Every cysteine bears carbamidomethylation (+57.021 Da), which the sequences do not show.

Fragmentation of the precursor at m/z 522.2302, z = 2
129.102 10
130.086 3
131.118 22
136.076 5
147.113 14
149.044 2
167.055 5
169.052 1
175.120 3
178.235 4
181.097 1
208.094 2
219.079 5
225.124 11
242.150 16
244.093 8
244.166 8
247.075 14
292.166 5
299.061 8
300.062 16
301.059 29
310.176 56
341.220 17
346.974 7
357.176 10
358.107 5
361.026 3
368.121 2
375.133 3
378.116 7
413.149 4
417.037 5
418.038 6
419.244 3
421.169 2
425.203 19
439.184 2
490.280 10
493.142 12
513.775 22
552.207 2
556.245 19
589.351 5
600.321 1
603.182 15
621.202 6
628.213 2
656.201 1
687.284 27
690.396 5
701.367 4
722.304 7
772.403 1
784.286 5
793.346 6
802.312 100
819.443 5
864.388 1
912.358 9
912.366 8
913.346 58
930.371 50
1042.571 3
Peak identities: 129.10 (y1-18), 130.09 (y1-17), 136.08 (Y immonium), 147.11 (y1), 219.08 (int DM-28), 225.12 (b2-17), 242.15 (b2), 244.09 (int QD), 247.08 (int DM), 292.17 (y2-18), 310.18 (y2), 357.18 (b3), 375.13 (int QDM), 378.12 (int DMM), 425.20 (y3), 493.14 (int DMMD), 556.25 (y4), 687.28 (y5), 802.31 (y6), 912.36 (y7-18), 913.35 (y7-17), 930.37 (y7)
Potential peptides:
#1 IQDMMDYK [99%]
Mods: none
Molecular formula: C44H70N10O15S2
Monoisotopic mass: 1042.4464 Da
Mass error: -0.5 ppm
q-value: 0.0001
Observed mass: 1042.446 Da

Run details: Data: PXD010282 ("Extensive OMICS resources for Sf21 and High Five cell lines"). Species listed for the study: Spodoptera frugiperda and Trichoplusia ni. The sample: strain: High Five; material: cells; extract: tryptic peptides, high pH reversed-phase prefractionated; method: MaxQuant Andromeda peak list, HCD FTMS. Proteolysis: trypsin. These are deconvoluted peaks, so an ion of higher charge, the precursor included, can appear at its 1+ m/z.